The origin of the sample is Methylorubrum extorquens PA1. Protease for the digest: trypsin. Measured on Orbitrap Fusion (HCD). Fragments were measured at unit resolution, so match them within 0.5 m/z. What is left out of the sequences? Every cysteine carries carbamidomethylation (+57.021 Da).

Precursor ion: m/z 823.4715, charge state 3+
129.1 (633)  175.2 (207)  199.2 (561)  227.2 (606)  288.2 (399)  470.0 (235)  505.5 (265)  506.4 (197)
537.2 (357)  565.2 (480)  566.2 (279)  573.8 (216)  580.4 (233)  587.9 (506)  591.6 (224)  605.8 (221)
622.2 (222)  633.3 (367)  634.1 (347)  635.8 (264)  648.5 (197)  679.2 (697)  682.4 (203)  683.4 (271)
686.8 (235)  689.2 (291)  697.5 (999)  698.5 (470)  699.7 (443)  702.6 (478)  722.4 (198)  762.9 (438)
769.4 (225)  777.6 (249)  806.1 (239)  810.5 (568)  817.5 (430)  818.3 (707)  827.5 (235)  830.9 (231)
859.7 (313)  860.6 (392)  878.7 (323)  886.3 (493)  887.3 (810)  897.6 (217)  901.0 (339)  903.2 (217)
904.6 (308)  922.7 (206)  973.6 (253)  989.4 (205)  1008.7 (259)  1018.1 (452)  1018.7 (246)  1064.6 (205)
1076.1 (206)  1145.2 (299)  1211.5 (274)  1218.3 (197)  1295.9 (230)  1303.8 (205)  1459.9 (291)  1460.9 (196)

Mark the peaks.
175.2 y1 +R | 288.2 y2 +I | 697.5 y6 | 810.5 y7 +L | 470.0 y8^2 +K | 505.5 y9^2 +A | 1295.9 y12 +NGD | 648.5 y12^2 | 633.3 b5 | 859.7 b7 +LI | 973.6 b8 +N | 1459.9 b13 | 886.3 b16^2 +AKL | 129.1 a1 | 537.2 b9^2 or y15^3 | 591.6 y11^2 or b16^3 | 817.5 prec-H2O^3 | 698.5 y6+i | 1460.9 b13+i

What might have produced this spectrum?
1. RVVYDLINVTNGDAKLPQALIR 0.99

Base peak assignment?
mz=697.5; ion=y6; description=the last 6 residues (PQALIR), charge 1+

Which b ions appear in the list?
b5, b7, b8, b13 and b16.

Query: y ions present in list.
y1, y2, y6, y7, y8, y9 and y12.

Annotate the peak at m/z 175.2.
Peak m/z 175.2 -> y1: the last residue (R), charge 1+.